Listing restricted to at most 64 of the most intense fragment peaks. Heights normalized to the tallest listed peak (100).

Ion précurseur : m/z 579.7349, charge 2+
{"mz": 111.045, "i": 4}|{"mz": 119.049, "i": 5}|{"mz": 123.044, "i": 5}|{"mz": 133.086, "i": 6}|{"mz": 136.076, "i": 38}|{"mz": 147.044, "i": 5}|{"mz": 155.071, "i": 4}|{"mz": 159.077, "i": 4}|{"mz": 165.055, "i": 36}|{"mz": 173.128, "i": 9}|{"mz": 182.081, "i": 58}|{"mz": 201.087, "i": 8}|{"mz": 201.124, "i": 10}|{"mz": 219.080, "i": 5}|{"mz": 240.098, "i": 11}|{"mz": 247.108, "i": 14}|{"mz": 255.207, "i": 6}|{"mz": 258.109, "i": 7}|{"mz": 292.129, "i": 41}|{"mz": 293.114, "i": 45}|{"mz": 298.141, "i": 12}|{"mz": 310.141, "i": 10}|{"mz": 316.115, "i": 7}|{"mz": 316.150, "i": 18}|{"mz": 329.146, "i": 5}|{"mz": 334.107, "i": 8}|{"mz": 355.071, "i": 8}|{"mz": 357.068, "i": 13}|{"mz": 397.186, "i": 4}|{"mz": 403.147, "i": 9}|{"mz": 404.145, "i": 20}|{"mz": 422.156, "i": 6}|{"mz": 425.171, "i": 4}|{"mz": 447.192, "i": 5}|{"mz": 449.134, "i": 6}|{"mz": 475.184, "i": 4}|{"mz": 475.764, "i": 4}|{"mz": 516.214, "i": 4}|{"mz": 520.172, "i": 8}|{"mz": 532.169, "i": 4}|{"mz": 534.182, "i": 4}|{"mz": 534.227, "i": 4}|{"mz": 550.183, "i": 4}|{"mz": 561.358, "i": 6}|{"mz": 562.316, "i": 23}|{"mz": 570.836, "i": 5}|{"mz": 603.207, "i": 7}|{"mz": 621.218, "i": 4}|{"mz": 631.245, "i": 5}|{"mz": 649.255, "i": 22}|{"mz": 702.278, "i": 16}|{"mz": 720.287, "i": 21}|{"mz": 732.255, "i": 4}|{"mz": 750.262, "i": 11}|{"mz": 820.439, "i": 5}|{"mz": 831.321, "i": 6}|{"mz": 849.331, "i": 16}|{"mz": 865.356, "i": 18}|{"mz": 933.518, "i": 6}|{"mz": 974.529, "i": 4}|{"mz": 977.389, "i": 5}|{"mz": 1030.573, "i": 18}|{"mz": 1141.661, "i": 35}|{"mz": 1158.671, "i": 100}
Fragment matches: 182.081 y1 +Y, 310.141 y2 +Q, 201.124 b2 +VT, 316.150 b3 +D, 447.192 b4 +M, 534.227 b5 +S, 649.255 b6 +D, 720.287 b7 +A, 849.331 b8 +E, 977.389 b9 +Q, 292.129 y2-H2O, 293.114 y2-NH3, 422.156 y3-NH3, 298.141 b3-H2O, 516.214 b5-H2O, 631.245 b6-H2O, 702.278 b7-H2O, 831.321 b8-H2O, 173.128 a2, 316.115 int DAE, 329.146 int AEQ, 334.107 int DMS, 403.147 int SDAE, 449.134 int DMSD, 136.076 imm Y
Proposed peptide: VTDMSDAEQY (99%)
Mods: none | Explained intensity: 47% | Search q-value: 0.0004 | Protein: Histone acetyltransferase type B catalytic subunit (HAT1, O14929) | Protein positions: 339-348 | Organism: Homo sapiens | Order not shown by the fragments: V1-T2

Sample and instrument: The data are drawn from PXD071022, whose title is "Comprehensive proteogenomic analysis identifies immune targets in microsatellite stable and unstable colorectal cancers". Species sampled: Homo sapiens. Recorded for this sample: material: primary tumor tissue (colon); clinical group: colorectal adenocarcinoma; extract: HLA class I peptides (W6/32 immunoprecipitation). Sample preparation did not include digestion with a protease. Instrument used: Orbitrap Ascend.